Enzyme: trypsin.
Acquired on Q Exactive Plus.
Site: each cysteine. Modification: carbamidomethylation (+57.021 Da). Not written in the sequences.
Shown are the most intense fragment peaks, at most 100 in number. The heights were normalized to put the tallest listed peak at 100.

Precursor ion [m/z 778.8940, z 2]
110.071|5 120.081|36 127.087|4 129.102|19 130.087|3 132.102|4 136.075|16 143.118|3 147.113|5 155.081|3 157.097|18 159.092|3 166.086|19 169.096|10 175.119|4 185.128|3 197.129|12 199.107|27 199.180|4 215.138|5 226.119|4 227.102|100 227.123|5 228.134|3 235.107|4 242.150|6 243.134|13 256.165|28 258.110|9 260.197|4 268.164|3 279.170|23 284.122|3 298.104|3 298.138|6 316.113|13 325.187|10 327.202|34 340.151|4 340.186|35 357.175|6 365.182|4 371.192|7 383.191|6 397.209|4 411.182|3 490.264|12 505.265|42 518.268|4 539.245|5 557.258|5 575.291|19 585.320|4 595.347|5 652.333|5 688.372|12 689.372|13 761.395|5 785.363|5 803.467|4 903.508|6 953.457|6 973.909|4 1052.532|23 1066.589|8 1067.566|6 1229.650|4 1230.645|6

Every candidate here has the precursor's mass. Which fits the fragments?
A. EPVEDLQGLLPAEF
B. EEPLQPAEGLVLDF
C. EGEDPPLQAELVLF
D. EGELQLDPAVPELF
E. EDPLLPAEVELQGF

Candidate D: EGELQLDPAVPELF. Per candidate, the matched b and y ions number 2 for A, 1 for B, 3 for C, 8 for D and 1 for E.

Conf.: 0.99
What each peak is: 166.086 is y1 | 279.170 is y2 | 505.265 is y4 | 316.113 is b3 | 557.258 is b5 | 785.363 is b7 | 953.457 is b9 | 1052.532 is b10 | 298.104 is b3-18 | 411.182 is b4-18 | 539.245 is b5-18 | 652.333 is b6-18 | 268.164 is int. PAV | 284.122 is int. DPA | 340.186 is int. PEL | 357.175 is int. QLD | 371.192 is int. ELQ | 383.191 is int. DPAV | 397.209 is int. LDPA | 120.081 is immonium F